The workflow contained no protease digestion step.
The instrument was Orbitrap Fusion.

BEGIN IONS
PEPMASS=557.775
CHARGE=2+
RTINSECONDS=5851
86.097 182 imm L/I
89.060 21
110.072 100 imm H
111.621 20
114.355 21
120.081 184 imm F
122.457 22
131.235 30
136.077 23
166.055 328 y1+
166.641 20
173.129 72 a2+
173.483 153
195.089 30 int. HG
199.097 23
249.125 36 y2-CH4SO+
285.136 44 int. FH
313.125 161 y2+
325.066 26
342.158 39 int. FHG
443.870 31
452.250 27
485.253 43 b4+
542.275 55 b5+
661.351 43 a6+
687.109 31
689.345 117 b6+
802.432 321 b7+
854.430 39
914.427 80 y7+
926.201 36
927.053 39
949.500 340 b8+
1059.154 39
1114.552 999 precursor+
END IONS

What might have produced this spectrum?
SLFHGFLFM(+15.99)
How sure: 99%
Other possibilities: none